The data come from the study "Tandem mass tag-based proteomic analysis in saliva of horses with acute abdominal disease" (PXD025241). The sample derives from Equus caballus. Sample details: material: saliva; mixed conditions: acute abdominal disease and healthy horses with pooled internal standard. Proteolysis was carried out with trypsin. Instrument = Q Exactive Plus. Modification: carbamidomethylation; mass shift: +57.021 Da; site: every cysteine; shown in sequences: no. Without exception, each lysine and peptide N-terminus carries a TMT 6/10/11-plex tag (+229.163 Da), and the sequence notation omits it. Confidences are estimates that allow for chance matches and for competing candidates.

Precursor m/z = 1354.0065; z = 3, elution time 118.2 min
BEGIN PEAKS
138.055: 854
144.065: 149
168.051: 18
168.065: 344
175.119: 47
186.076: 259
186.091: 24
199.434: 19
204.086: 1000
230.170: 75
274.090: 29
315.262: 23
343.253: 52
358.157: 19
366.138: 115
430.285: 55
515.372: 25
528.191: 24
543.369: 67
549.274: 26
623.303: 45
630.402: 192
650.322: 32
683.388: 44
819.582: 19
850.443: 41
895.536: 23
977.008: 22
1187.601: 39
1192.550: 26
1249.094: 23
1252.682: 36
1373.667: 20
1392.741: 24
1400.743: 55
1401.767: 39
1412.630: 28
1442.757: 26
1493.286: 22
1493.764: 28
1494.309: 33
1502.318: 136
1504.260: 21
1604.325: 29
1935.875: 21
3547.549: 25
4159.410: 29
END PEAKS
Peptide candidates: no reliable match